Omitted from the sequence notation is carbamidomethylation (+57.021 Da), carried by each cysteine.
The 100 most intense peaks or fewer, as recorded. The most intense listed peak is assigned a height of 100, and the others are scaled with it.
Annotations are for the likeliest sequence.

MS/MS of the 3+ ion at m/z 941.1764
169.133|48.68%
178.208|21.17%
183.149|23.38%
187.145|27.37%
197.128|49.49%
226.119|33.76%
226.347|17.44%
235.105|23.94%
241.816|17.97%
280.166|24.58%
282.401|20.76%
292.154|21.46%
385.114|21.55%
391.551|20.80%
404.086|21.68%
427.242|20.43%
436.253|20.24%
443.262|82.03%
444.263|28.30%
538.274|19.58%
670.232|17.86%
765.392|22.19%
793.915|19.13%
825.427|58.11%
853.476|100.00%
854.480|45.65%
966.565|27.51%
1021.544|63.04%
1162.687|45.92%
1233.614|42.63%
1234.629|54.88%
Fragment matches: a2 187.145, b2-H2O 197.128, int(PQ) 226.119, y8^2 427.242, y4 443.262, y4 M+1 444.263, b8 825.427, y8 853.476, y8 M+1 854.480, y9 966.565, b10 1021.544, y11 1162.687, b12 1233.614
Shortlist:
* TLGPVGHYPVPDPISEPVLPGE(+14.02)IPQAK | 35%
* none of these | 65%

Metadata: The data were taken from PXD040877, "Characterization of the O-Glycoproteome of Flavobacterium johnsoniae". Taxon: Flavobacterium johnsoniae UW101. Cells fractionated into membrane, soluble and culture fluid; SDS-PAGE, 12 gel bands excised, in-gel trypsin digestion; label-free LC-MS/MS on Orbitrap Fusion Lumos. The sample: strain: UW101; extract: SDS-PAGE gel bands, trypsin digest. Digest: trypsin. Mass spectrometer: Orbitrap Fusion Lumos.